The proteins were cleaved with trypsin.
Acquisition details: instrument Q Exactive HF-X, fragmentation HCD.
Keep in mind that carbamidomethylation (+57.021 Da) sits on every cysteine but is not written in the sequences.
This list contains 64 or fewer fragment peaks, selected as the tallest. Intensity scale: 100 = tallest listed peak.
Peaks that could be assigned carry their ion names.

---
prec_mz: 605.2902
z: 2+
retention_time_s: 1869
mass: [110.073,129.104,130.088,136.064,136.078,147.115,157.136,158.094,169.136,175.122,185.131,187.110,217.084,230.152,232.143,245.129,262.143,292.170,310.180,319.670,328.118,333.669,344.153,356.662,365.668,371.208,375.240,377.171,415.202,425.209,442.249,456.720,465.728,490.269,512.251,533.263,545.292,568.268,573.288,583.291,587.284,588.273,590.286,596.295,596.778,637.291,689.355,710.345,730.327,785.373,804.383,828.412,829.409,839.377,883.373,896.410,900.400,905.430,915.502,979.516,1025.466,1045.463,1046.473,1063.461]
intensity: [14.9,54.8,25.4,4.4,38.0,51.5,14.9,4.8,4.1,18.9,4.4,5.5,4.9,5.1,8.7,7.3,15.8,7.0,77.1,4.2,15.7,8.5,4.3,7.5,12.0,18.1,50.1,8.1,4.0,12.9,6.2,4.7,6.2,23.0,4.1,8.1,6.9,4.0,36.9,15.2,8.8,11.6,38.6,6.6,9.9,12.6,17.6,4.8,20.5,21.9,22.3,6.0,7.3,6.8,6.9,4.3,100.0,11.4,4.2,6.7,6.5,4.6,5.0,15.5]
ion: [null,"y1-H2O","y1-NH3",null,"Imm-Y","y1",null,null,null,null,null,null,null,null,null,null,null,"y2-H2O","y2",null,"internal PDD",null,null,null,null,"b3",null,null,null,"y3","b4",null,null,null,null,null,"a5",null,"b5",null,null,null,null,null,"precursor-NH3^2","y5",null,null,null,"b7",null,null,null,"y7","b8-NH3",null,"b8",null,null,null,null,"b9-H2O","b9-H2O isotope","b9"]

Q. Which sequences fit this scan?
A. RVDAMPDDYK
Confidence: high

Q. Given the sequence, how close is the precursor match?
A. The calculated m/z comes out at 605.2821, for an error of +13.4 ppm.

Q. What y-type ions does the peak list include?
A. y1, y2, y3, y5 and y7.